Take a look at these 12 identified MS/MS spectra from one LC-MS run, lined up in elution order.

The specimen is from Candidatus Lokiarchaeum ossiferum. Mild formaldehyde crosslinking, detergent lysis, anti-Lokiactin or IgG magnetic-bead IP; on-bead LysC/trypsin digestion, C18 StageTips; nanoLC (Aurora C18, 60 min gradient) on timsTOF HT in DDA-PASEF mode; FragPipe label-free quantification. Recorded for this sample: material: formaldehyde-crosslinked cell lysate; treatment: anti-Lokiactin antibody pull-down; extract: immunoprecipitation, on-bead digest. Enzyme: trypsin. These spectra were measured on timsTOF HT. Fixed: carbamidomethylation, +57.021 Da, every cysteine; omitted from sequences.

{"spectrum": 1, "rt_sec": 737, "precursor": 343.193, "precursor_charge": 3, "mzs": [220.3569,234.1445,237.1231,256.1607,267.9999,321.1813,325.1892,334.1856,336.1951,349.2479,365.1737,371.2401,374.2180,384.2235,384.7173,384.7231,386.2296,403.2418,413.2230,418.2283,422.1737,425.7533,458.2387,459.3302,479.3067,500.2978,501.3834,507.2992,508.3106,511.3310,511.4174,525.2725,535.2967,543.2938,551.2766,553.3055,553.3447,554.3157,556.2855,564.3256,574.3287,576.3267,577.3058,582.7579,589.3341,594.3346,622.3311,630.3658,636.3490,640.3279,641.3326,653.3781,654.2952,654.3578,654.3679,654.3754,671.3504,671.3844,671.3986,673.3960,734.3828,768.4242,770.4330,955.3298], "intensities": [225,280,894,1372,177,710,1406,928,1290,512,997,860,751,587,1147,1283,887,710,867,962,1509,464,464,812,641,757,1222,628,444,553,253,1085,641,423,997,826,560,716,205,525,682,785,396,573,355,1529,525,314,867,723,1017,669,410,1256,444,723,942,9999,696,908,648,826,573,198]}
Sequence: MKPPRPSSK
Confidence: confident, 99%
Matched intensity: 35%; Protein: Uncharacterized protein (NEF87_002070, A0ABY6HQW4); Neutral mass: 1026.557 Da; Stretches of unproven order: M1-K2, S8-K9
Annotation: 234.1445 is y2, 321.1813 is y3, 418.2283 is y4, 574.3287 is y5, 671.3844 is y6, 336.1951 is y6 2+, 768.4242 is y7, 384.7231 is y7 2+, 653.3781 is y6-H2O, 654.3578 is y6-NH3, 479.3067 is int. KPPR, 535.2967 is int. PPRPS, 622.3311 is int. PPRPSS

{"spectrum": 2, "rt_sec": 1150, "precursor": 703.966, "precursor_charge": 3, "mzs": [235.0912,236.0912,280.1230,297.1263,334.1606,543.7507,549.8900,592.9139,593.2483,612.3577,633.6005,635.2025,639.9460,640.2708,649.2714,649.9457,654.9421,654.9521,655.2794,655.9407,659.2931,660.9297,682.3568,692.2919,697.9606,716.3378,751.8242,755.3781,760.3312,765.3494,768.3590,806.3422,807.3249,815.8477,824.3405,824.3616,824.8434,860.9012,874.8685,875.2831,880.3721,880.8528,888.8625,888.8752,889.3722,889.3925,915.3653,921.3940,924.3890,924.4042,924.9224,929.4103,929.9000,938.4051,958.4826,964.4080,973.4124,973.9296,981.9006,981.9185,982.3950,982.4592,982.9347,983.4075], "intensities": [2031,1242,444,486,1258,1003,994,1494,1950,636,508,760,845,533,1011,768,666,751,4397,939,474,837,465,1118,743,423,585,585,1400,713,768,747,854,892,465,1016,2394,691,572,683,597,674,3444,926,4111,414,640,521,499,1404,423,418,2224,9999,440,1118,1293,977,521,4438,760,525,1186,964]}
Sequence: EKKPSEEEETEDSEEVSE
Confidence: probable, 90%
Matched intensity: 43%; Protein: Large ribosomal subunit protein eL32 (NEF87_003551, A0ABY6HXH2); Neutral mass: 2108.876 Da; Stretches of unproven order: E1-E9, T10-E14
Annotation: 235.0912 is y2, 334.1606 is y3, 543.7507 is b9 2+, 824.3405 is b14 2+, 888.8625 is b15 2+, 938.4051 is b16 2+, 981.9185 is b17 2+, 982.3950 is y17-NH3 2+, 815.8477 is b14-NH3 2+, 880.3721 is b15-NH3 2+, 929.4103 is b16-H2O 2+, 929.9000 is b16-NH3 2+, 973.4124 is b17-NH3 2+, 697.9606 is precursor-H2O 3+, 889.3722 is b15 2+ iso1

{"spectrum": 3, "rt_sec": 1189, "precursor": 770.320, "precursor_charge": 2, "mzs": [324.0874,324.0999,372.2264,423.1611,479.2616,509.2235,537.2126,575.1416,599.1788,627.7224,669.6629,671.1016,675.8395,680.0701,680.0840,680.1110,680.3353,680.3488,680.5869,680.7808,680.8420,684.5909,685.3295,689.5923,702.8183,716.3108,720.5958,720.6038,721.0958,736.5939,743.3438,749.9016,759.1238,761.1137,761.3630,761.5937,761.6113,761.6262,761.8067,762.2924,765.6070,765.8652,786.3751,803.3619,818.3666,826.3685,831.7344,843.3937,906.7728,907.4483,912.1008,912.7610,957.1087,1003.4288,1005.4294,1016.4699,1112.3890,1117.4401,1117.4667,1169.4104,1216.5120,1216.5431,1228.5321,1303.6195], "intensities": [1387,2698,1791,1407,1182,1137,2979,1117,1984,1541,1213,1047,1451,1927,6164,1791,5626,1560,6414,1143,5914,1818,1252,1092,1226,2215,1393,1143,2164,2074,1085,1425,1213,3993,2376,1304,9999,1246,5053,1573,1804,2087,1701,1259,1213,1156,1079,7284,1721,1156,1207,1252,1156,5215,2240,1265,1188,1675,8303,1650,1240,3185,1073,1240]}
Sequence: YCVNCGGENNPGAK
Confidence: probable, 90%
Matched intensity: 27%; Protein: TM2 domain-containing protein (NEF87_003358, A0ABY6HUP5); Neutral mass: 1538.625 Da; Stretches of unproven order: Y1-C2, G7-N10, P11-K14
Annotation: 372.2264 is y4, 786.3751 is y8, 843.3937 is y9, 1003.4288 is y10, 1117.4667 is y11, 1216.5431 is y12, 324.0999 is b2, 537.2126 is b4, 826.3685 is y9-NH3, 761.8067 is precursor-NH3 2+

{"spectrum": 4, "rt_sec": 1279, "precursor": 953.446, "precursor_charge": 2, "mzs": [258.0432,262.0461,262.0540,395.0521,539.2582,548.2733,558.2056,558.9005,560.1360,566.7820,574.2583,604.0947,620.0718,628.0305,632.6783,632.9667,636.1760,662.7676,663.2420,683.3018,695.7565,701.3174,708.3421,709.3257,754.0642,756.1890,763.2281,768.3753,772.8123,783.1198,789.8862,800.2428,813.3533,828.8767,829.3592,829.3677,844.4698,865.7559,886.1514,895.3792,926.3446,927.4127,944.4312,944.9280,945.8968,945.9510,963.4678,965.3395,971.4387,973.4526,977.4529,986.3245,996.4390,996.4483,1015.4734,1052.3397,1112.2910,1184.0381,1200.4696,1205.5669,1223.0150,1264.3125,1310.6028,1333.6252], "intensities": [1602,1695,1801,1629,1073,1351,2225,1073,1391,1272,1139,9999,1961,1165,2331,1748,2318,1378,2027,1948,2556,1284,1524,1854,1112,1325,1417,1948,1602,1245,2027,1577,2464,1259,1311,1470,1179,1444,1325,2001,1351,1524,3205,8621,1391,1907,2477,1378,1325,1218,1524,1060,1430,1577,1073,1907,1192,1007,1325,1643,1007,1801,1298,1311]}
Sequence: ELENSQQNASNLQESSK
Confidence: probable, 90%
Matched intensity: 20%; Protein: Uncharacterized protein (NEF87_000605, A0ABY6HLE5); Neutral mass: 1904.877 Da; Stretches of unproven order: E1-S5, A9-K17
Annotation: 963.4678 is y9, 539.2582 is y10 2+, 1205.5669 is y11, 1333.6252 is y12, 829.3677 is b7, 683.3018 is b6-H2O, 996.4390 is b9-H2O, 944.4312 is precursor-H2O 2+, 944.9280 is precursor-NH3 2+

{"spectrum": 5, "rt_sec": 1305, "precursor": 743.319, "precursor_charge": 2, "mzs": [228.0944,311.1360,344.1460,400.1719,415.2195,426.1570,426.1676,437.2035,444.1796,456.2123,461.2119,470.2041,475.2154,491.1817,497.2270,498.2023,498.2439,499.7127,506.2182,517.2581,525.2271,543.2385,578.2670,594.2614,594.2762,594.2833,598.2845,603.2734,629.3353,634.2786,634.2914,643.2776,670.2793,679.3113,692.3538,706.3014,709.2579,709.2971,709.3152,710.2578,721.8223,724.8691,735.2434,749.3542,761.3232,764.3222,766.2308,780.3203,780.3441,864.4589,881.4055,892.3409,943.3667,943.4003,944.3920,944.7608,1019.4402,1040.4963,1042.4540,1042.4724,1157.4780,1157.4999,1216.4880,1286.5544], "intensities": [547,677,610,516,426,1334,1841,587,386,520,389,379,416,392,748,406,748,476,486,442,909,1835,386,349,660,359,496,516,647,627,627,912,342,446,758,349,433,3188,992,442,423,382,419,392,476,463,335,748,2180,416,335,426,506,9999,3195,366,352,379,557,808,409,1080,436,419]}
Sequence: EAQDVYADASSDSK
Confidence: confident, 99%
Matched intensity: 49%; Protein: DNA topoisomerase 6 subunit B (NEF87_001819, A0ABY6HPU1); Neutral mass: 1484.623 Da; Stretches of unproven order: E1-A2, A9-K14
Annotation: 594.2762 is y6, 709.2971 is y7, 780.3441 is y8, 943.4003 is y9, 1042.4724 is y10, 1157.4999 is y11, 643.2776 is y12 2+, 444.1796 is b4, 543.2385 is b5, 706.3014 is b6, 506.2182 is y5-NH3, 634.2786 is y12-H2O 2+, 670.2793 is y13-NH3 2+, 311.1360 is b3-H2O, 426.1570 is b4-H2O, 525.2271 is b5-H2O

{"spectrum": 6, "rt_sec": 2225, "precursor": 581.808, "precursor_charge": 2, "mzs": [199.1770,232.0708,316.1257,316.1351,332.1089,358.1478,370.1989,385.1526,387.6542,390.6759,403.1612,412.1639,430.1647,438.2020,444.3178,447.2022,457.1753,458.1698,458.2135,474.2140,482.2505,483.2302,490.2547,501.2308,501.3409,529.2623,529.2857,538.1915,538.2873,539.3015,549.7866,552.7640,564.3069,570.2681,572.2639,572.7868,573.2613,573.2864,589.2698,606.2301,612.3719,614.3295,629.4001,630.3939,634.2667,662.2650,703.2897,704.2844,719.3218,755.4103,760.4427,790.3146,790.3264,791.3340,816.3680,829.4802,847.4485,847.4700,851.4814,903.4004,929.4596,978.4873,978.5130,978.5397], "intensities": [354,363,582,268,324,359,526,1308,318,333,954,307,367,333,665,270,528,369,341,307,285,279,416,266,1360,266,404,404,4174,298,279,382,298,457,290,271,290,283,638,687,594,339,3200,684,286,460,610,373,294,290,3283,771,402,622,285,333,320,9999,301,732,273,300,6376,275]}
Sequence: SPMSMQGAIIK
Confidence: confident, 99%
Matched intensity: 67%; Protein: NAD(P)H-quinone oxidoreductase subunit I, chloroplastic (NEF87_001209, A0ABY6HR14); Neutral mass: 1161.601 Da; Stretches of unproven order: I10-K11
Annotation: 444.3178 is y4, 501.3409 is y5, 629.4001 is y6, 760.4427 is y7, 847.4700 is y8, 978.5130 is y9, 538.2873 is y10 2+, 316.1351 is b3, 403.1612 is b4, 662.2650 is b6, 790.3264 is b8, 903.4004 is b9, 612.3719 is y6-NH3, 529.2857 is y10-H2O 2+, 385.1526 is b4-H2O, 634.2667 is a6, 572.7868 is precursor-H2O 2+, 573.2864 is precursor-NH3 2+

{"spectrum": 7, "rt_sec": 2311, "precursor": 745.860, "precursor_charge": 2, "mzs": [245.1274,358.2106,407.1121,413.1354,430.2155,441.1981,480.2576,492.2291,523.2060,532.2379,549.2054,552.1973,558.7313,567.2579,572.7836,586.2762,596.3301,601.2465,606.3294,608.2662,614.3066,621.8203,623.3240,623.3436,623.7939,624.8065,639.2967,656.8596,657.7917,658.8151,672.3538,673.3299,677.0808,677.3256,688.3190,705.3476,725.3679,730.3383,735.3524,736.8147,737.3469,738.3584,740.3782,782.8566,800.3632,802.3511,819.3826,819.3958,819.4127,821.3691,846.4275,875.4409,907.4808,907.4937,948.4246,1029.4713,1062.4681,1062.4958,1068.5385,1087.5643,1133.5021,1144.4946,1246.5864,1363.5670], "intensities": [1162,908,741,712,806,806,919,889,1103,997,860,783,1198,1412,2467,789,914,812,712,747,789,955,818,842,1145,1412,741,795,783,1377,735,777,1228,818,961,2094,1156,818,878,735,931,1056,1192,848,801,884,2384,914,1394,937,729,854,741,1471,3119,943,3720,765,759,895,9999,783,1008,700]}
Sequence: LMIANEDLEETGR
Confidence: probable, 90%
Matched intensity: 34%; Protein: Uncharacterized protein (NEF87_000650, A0ABY6HLI5); Neutral mass: 1489.705 Da; Stretches of unproven order: L1-M2, D7-R13
Annotation: 819.3826 is y7, 948.4246 is y8, 1062.4681 is y9, 1133.5021 is y10, 567.2579 is y10 2+, 1246.5864 is y11, 623.7939 is y11 2+, 245.1274 is b2, 358.2106 is b3, 802.3511 is y7-NH3, 737.3469 is precursor-NH3 2+

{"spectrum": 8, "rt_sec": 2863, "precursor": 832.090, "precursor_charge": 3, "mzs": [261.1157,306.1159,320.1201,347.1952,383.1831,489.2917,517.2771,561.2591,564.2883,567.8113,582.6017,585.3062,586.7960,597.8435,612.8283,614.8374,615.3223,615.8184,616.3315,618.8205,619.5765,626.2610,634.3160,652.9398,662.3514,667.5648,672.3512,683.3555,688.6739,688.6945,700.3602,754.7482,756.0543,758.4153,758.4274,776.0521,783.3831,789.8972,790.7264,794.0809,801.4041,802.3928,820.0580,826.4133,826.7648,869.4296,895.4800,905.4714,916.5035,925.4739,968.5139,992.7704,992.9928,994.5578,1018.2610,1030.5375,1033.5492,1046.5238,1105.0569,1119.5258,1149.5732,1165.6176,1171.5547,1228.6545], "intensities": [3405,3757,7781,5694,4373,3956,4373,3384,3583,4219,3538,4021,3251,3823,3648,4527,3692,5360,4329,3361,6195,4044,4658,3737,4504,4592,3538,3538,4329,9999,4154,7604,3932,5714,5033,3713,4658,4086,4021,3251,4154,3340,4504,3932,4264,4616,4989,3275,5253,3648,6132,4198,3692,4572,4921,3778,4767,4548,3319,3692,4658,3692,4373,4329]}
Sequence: DISDQRDLLDESLVHLQNQQK
Confidence: probable, 90%
Matched intensity: 19%; Protein: Transcription regulator TrmB N-terminal domain-containing protein (NEF87_000855, A0ABY6HMF9); Neutral mass: 2493.248 Da; Stretches of unproven order: D1-I2, S3-Q5, R6-D10, S12-L13, Q19-K21
Annotation: 517.2771 is y4, 758.4153 is y6, 895.4800 is y7, 994.5578 is y8, 597.8435 is y10 2+, 662.3514 is y11 2+, 968.5139 is y16 2+, 756.0543 is y19 3+, 1171.5547 is b10, 925.4739 is b16 2+, 1046.5238 is b18 2+, 826.4133 is precursor-NH3 3+

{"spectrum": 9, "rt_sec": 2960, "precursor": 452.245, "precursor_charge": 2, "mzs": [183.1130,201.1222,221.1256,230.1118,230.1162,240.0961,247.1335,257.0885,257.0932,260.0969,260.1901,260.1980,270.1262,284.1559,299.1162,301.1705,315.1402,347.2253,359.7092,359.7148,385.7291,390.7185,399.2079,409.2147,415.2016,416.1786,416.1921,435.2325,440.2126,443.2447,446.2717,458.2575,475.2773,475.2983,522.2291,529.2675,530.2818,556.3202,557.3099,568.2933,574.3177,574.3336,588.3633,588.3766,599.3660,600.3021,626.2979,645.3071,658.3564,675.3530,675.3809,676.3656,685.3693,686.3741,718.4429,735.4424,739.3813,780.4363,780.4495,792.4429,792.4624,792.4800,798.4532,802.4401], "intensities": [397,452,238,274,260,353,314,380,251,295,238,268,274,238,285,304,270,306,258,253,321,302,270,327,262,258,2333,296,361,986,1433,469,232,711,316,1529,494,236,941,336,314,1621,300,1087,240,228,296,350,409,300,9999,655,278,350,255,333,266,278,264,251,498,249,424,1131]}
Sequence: DLTQWLK
Confidence: probable, 90%
Matched intensity: 52%; Protein: 1-deoxy-D-xylulose-5-phosphate synthase (NEF87_004248, A0ABY6HWR4); Neutral mass: 902.475 Da; Stretches of unproven order: D1-L2, L6-K7
Annotation: 260.1980 is y2, 446.2717 is y3, 574.3336 is y4, 675.3809 is y5, 556.3202 is y4-H2O, 557.3099 is y4-NH3, 658.3564 is y5-NH3, 385.7291 is y6-H2O 2+, 440.2126 is b4-H2O, 626.2979 is b5-H2O, 739.3813 is b6-H2O, 201.1222 is a2, 443.2447 is precursor-H2O 2+, 230.1118 is int. TQ, 416.1921 is int. TQW

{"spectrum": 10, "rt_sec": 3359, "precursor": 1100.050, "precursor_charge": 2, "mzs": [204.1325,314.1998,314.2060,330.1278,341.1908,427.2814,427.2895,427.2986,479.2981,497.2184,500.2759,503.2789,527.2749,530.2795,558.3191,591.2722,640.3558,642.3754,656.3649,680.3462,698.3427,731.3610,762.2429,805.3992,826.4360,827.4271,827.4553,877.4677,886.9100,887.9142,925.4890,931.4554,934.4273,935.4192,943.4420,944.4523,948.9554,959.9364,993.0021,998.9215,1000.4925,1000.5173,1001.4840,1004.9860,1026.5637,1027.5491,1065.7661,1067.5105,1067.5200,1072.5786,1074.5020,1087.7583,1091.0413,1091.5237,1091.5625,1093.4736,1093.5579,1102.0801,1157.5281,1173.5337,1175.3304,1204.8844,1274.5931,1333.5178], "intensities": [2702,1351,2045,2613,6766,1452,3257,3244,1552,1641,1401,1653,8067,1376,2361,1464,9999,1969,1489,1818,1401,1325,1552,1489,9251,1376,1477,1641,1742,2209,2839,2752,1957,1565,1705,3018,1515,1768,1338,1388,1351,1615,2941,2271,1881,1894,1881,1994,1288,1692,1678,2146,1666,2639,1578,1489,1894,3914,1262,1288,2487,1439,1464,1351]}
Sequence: SIIIMDEENQTVWLWHGK
Confidence: confident, 99%
Matched intensity: 42%; Protein: Gelsolin-like domain-containing protein (NEF87_004609, A0ABY6HXS0); Neutral mass: 2198.085 Da; Stretches of unproven order: S1-I3, M5-E8, N9-Q10, G17-K18
Annotation: 204.1325 is y2, 341.1908 is y3, 527.2749 is y4, 640.3558 is y5, 826.4360 is y6, 925.4890 is y7, 1026.5637 is y8, 886.9100 is y14 2+, 943.4420 is y15 2+, 314.2060 is b3, 427.2895 is b4, 931.4554 is b8, 1173.5337 is b10, 1274.5931 is b11, 934.4273 is y15-H2O 2+, 1091.0413 is precursor-H2O 2+, 1091.5237 is precursor-NH3 2+

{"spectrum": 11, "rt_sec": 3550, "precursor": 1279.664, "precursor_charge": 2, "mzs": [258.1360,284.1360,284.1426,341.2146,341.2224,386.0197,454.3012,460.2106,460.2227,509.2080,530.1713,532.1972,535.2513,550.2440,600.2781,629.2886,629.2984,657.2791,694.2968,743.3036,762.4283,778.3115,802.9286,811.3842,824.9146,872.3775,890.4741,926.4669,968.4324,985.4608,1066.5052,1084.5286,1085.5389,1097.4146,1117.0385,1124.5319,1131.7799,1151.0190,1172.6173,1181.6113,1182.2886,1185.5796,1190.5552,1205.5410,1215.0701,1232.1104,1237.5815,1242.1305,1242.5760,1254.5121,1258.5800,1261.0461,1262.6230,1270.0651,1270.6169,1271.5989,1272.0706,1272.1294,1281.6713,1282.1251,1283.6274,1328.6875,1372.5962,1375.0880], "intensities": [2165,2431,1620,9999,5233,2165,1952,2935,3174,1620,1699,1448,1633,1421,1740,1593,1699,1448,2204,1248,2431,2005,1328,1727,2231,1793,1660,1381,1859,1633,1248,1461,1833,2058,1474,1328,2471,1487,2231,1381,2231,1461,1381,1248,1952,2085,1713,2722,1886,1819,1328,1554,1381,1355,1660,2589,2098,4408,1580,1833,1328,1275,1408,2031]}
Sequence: NTGGADLNELVIEETIQSGYIPPK
Confidence: probable, 90%
Matched intensity: 18%; Protein: DUF11 domain-containing protein (NEF87_004105, A0ABY6HWE5); Neutral mass: 2557.313 Da; Stretches of unproven order: N1-L7, N8-E9, I12-Y20, P22-K24
Annotation: 341.2146 is y3, 454.3012 is y4, 629.2886 is b7, 872.3775 is b9, 985.4608 is b10, 1084.5286 is b11, 968.4324 is b10-NH3, 1066.5052 is b11-H2O, 1085.5389 is b11 iso1

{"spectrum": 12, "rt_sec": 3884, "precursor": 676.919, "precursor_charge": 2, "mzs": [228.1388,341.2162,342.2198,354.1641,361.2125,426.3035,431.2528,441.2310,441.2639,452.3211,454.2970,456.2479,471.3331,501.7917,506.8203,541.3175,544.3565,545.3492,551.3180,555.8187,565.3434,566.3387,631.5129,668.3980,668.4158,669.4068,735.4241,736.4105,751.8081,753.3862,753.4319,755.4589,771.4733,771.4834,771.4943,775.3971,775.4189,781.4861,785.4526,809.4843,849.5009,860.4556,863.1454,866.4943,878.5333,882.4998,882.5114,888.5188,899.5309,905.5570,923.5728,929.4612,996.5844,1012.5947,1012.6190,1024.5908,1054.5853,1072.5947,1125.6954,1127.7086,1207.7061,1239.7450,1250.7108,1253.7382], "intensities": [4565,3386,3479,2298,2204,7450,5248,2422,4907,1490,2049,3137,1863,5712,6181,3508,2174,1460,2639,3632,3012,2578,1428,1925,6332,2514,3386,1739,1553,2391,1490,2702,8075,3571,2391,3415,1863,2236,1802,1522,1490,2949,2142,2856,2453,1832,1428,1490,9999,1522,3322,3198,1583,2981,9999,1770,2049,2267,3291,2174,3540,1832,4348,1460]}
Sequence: LNILQNLIANVK
Confidence: confident, 99%
Matched intensity: 35%; Protein: Uncharacterized protein (NEF87_000840, A0ABY6HME3); Neutral mass: 1351.823 Da; Stretches of unproven order: N6-L7, A9-K12
Annotation: 431.2528 is y4, 771.4733 is y7, 899.5309 is y8, 1012.6190 is y9, 506.8203 is y9 2+, 1125.6954 is y10, 1239.7450 is y11, 341.2162 is b3, 454.2970 is b4, 809.4843 is b7, 882.4998 is y8-NH3, 565.3434 is b5-NH3, 905.5570 is b8-NH3, 426.3035 is a4, 781.4861 is a7, 668.3980 is precursor-NH3 2+